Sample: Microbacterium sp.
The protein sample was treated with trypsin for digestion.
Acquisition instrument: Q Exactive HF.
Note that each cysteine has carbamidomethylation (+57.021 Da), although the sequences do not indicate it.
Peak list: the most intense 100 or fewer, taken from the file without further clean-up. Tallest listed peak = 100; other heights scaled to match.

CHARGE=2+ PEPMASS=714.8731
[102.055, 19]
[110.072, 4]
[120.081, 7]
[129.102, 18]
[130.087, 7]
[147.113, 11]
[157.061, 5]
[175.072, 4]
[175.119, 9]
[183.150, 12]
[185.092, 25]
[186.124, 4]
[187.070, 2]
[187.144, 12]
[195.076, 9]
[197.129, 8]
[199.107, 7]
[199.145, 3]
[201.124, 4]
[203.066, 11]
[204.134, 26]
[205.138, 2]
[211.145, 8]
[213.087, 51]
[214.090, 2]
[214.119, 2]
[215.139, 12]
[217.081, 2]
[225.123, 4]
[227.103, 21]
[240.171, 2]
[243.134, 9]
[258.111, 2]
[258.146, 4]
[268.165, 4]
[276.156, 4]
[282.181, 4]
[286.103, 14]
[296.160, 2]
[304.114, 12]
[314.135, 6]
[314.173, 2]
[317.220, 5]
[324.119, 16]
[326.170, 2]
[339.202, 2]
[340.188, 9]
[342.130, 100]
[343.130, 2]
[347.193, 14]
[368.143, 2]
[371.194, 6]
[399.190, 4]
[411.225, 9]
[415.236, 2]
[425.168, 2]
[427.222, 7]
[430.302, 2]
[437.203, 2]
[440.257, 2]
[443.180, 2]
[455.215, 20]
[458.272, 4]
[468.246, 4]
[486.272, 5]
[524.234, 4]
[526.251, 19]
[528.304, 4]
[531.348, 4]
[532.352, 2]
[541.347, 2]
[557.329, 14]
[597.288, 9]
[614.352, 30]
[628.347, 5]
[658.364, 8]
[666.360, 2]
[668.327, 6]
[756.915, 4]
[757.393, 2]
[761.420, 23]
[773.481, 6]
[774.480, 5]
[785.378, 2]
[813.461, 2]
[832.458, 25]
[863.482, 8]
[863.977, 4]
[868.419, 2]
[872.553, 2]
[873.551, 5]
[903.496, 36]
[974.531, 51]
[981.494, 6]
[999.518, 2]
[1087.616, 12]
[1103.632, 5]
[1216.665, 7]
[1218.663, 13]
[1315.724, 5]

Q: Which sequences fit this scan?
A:
  DPELAAAFGPIAEK (99%)

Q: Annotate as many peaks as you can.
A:
* 102.06 = immonium E
* 120.08 = immonium F
* 129.10 = y1-H2O
* 130.09 = y1-NH3
* 147.11 = y1
* 185.09 = a2
* 195.08 = b2-H2O
* 199.11 = internal PE-CO
* 213.09 = b2
* 214.09 = b2 13C
* 214.12 = internal AAA
* 215.14 = internal EL-CO
* 225.12 = internal EL-H2O
* 227.10 = internal PE
* 243.13 = internal EL
* 258.15 = y2-H2O
* 268.17 = internal GPI
* 276.16 = y2
* 282.18 = internal PIA
* 296.16 = internal ELA-H2O
* 314.14 = a3
* 314.17 = internal ELA
* 324.12 = b3-H2O
* 339.20 = internal GPIA
* 340.19 = internal PEL
* 342.13 = b3
* 343.13 = b3 13C
* 347.19 = y3
* 411.23 = internal PELA
* 415.24 = internal FGPI
* 427.22 = a4
* 437.20 = b4-H2O
* 455.22 = b4
* 526.25 = b5
* 557.33 = y5
* 597.29 = b6
* 614.35 = y6
* 668.33 = b7
* 761.42 = y7
* 832.46 = y8
* 903.50 = y9
* 974.53 = y10
* 1087.62 = y11
* 1216.67 = y12
Likely co-fragmented peptide: IPDETVELTLIGK (2+, m/z 714.40): y2 204.13, b2 211.15, y3 317.22, b3 326.17, y4 430.30, y5 531.35, y7 773.48